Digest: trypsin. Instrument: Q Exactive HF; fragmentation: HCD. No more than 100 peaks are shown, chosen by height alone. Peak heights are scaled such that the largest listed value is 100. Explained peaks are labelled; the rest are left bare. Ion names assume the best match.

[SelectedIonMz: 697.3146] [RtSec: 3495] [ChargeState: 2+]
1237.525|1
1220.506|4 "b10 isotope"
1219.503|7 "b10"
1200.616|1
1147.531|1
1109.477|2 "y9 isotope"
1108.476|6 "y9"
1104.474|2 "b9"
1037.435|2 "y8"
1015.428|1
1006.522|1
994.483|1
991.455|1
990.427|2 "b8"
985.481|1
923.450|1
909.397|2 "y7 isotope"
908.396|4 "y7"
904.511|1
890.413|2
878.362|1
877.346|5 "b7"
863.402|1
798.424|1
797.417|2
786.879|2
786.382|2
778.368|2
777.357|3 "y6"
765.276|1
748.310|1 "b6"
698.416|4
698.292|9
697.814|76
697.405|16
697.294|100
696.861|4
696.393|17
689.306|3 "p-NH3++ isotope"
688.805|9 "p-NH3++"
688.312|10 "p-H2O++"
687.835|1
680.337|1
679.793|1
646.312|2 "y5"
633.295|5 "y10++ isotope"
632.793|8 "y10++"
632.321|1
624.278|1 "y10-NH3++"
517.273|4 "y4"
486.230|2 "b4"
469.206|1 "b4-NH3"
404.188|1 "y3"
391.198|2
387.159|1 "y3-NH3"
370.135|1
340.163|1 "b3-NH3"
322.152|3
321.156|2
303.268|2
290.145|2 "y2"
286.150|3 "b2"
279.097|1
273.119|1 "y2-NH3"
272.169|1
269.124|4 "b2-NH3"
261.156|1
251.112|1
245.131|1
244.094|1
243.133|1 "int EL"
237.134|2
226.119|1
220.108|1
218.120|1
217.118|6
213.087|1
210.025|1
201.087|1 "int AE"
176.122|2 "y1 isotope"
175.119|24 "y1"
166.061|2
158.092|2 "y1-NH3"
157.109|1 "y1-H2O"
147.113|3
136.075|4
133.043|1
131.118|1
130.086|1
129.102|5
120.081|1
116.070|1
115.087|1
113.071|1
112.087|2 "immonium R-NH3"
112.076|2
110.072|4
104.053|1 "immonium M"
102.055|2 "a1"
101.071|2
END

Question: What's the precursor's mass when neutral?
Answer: (m/z − 1.00728) × 2 = 1392.615 Da.

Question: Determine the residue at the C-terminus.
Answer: Arginine, R.

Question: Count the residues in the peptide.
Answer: Peptide length = 11 residues.

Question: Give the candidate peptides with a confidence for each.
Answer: ERAEMMELNDR
Chance of being right: 0.99